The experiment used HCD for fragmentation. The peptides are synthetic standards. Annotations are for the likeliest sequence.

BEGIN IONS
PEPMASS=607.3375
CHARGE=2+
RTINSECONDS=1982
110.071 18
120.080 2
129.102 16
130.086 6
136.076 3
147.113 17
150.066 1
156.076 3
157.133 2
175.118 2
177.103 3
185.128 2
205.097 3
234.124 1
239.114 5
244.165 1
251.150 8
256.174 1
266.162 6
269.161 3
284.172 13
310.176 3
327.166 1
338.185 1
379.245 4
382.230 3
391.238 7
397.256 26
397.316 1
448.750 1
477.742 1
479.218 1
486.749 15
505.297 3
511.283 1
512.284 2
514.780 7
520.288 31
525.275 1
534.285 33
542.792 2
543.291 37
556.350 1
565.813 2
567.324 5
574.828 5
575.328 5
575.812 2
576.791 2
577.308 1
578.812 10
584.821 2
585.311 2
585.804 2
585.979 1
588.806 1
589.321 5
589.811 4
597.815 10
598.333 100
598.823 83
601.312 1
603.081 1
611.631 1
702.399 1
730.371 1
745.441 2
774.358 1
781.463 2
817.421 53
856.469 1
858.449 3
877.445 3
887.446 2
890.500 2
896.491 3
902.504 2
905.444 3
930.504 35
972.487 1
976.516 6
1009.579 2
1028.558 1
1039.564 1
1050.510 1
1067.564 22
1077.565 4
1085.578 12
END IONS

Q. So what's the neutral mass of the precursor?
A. With 1.00728 as the proton mass, (m/z − 1.00728) × 2 = 1212.660 Da.

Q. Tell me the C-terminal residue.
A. K, lysine.

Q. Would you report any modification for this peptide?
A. No, nothing to report.

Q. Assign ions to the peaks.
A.
- y1 +K, 147.113
- y2 +H, 284.172
- y3 +L, 397.256
- y4 +D, 512.284
- y6 +RL, 781.463
- y6(2+), 391.238
- y7 +D, 896.491
- y7(2+), 448.750
- y8 +I, 1009.579
- y8(2+), 505.297
- b2 +GF, 205.097
- b6, 702.399
- b7 +D, 817.421
- b8 +L, 930.504
- b9 +H, 1067.564
- b9(2+), 534.285
- y1-18, 129.102
- y1-17, 130.086
- y2-18, 266.162
- y3-18, 379.245
- y6-18(2+), 382.230
- b9-18(2+), 525.275
- a2, 177.103
- a8, 902.504
- a9, 1039.564
- precursor-18(2+), 598.333
- precursor-17(2+), 598.823
- internal LH, 251.150
- immonium H, 110.071
- immonium F, 120.080

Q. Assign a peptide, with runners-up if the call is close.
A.
1. GFIDRLDLHK | firm

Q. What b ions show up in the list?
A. b2, b6, b7, b8 and b9.

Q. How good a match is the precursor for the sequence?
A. Theoretical m/z = 607.3380, thus error = -0.9 ppm.

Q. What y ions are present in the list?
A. y1, y2, y3, y4, y6, y7 and y8.